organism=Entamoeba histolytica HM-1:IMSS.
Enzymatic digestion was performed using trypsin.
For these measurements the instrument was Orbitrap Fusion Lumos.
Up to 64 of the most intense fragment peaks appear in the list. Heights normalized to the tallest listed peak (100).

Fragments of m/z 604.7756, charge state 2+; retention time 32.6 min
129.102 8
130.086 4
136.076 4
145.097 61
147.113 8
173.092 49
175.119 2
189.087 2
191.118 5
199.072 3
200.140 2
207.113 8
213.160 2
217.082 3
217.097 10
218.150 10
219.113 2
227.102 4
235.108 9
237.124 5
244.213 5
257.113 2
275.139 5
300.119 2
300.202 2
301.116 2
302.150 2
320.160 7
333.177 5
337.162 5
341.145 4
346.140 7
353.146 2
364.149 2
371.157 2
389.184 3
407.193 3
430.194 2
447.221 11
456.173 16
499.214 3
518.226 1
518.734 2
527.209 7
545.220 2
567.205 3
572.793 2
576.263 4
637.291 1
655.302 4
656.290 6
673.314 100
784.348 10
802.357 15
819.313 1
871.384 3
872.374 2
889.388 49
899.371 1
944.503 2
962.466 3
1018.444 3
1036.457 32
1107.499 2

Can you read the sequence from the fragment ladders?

Precursor: m/z 604.7756; charge: 2+; neutral mass: 1207.537 Da.

The y ions, taken from the C-terminus, build up from water plus a proton (19.018):
y1 147.113: +128.095 = K
y2 218.150: +71.037 = A
y3 333.177: +115.027 = D
y4 447.221: +114.044 = N
y5 576.263: +129.042 = E
y6 673.314: +97.051 = P
y7 802.357: +129.043 = E
y8 889.388: +87.031 = S
y9 1036.457: +147.069 = F
y10 1107.499: +71.042 = A
MH+ - last y ion: 101.04 = T

b series (read from the N-terminus; start 1.007, a proton):
b2 173.092: +172.085 = a gap that may be A + T (this step gives no order)
b3 320.160: +147.068 = F
b4 407.193: +87.033 = S

Calculated mass 1207.536 Da; matched peptide TAFSEPENDAK.

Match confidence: 99%
Ions assigned: 129.102 y1-H2O | 130.086 y1-NH3 | 145.097 a2 | 147.113 y1 | 173.092 b2 | 189.087 internal SE-CO | 191.118 internal AF-CO | 199.072 internal SE-H2O | 200.140 y2-H2O | 207.113 internal FS-CO | 217.082 internal SE | 217.097 internal FS-H2O | 218.150 y2 | 219.113 internal AF | 227.102 internal EP | 235.108 internal FS | 301.116 internal NDA | 302.150 b3-H2O | 320.160 b3 | 333.177 y3 | 337.162 y6++ | 341.145 internal PEN | 346.140 internal FSE-H2O | 364.149 internal FSE | 389.184 b4-H2O | 407.193 b4 | 430.194 y4-NH3 | 447.221 y4 | 456.173 internal PEND | 518.226 b5-H2O | 518.734 y9++ | 527.209 internal PENDA | 576.263 y5 | 655.302 y6-H2O | 656.290 y6-NH3 | 673.314 y6 | 784.348 y7-H2O | 802.357 y7 | 871.384 y8-H2O | 889.388 y8 | 1018.444 y9-H2O | 1036.457 y9 | 1107.499 y10